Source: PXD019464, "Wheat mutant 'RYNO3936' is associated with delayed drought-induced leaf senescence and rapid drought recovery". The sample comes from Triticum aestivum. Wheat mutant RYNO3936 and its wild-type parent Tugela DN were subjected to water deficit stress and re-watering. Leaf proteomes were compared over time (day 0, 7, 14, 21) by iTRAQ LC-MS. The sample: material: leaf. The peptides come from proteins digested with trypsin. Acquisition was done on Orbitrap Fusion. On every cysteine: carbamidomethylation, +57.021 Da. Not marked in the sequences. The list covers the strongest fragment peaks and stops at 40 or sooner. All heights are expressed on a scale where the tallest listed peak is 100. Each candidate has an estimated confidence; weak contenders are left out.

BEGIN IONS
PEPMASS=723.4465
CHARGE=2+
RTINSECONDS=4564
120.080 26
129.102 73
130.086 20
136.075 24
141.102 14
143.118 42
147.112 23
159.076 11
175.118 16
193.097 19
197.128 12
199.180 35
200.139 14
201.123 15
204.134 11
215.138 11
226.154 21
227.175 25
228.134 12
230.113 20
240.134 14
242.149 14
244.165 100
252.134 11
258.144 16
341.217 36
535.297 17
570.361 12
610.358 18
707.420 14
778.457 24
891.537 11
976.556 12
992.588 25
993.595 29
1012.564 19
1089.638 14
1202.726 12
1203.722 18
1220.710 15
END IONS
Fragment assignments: {"147.112": "y1", "244.165": "y2", "570.361": "y6", "707.420": "y7", "778.457": "y8", "891.537": "y9", "992.588": "y10", "610.358": "y13 2+", "227.175": "b2", "1089.638": "b12", "1202.726": "b13", "129.102": "y1-H2O", "130.086": "y1-NH3", "226.154": "y2-H2O", "199.180": "a2", "228.134": "int(AGV)", "240.134": "int(GVT-H2O)", "242.149": "int(LAG)", "258.144": "int(GVT)", "341.217": "int(LAGV)", "993.595": "y10 isotope"}
First choice: LLAGVTIAHGGVIPK, probability 0.99
Modified residues: none
Explained intensity: 63%
Bonds covered: 9 of 14
Residues whose order the peaks leave open: A3-V5, G10-V12